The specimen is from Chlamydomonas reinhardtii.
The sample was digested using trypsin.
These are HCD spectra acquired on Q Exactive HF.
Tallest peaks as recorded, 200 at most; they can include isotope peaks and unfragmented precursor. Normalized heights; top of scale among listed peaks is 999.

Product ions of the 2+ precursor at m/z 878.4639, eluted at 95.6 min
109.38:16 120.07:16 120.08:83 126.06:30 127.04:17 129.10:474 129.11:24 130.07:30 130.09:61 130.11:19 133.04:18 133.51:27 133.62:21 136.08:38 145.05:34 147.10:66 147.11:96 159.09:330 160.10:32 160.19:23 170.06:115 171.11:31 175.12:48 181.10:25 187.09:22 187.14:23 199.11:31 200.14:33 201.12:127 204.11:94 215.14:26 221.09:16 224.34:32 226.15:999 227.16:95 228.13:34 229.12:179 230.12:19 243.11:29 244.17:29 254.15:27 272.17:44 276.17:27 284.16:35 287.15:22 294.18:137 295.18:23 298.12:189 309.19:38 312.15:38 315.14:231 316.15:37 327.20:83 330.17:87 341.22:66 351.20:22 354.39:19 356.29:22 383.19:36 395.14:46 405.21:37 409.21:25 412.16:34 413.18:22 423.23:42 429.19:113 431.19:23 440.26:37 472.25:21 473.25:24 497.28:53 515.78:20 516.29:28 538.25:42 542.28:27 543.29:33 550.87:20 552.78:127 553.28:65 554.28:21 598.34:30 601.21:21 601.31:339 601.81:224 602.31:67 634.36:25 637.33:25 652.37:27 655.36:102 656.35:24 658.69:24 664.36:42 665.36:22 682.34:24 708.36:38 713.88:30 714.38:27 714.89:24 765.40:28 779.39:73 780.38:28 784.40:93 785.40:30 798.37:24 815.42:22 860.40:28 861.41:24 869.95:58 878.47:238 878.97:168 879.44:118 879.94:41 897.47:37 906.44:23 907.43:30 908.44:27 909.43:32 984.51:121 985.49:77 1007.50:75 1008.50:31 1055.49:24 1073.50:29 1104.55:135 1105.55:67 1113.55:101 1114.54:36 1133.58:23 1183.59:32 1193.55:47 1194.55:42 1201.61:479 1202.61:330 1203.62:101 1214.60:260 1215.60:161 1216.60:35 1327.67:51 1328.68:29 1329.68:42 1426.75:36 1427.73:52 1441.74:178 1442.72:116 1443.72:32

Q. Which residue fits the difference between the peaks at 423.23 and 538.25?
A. The gap comes to 115.02. The residue that fits is aspartate (D), residue mass 115.03.

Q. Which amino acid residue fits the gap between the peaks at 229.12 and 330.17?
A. Subtraction gives 101.05, which matches the residue mass of threonine (T) (101.05).

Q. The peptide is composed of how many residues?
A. 16 amino acid residues.

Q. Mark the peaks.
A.
| m/z | ion |
|---|---|
| 1201.61 | y11 |
| 129.10 | y1-H2O |
| 601.31 | y11++ |
| 1202.61 | y11 isotope |
| 878.47 | prec++ |
| 601.81 | y11++ isotope |
| 229.12 | b2 |
| 878.97 | prec++ isotope |
| 294.18 | y2 |
| 1104.55 | y10 |
| 201.12 | a2 |
| 552.78 | y10++ |
| 1203.62 | y11 2nd isotope |
| 147.11 | y1 |
| 330.17 | b3 |
| 120.08 | imm F |
| 327.20 | internal TPK |
| 1007.50 | y9 |
| 1105.55 | y10 isotope |
| 602.31 | y11++ 2nd isotope |
| 553.28 | y10++ isotope |
| 130.09 | y1-NH3 |
| 869.95 | prec-NH3++ |
| 423.23 | y3 |
| 1329.68 | y12 |
| 538.25 | y4 |
| 312.15 | b3-H2O |
| 708.36 | y6 |
| 309.19 | internal TPK-H2O |
| 405.21 | y3-H2O |
| 1426.75 | y13 |
| 1183.59 | y11-H2O |
| 1008.50 | y9 isotope |
| 713.88 | y13++ |
| 714.38 | y13++ isotope |
| 652.37 | b6 |
| 276.17 | y2-H2O |
| 637.33 | y5 |
| 634.36 | b6-H2O |
| 409.21 | b4-H2O |
| 656.35 | y12-H2O++ |
| 295.18 | y2 isotope |
| 665.36 | y12++ |
| 515.78 | b10-H2O++ |
| 230.12 | b2 isotope |

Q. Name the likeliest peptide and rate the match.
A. DLTPKPPPTTAVDEFK (99%)

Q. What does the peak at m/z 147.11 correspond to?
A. That peak, m/z 147.11, is y1: the last residue (K), charge 1+.

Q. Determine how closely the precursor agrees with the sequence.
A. A theoretical m/z of 878.4618 puts the error at +2.4 ppm.

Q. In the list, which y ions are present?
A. y1, y2, y3, y4, y5, y6, y9, y10, y11, y12 and y13.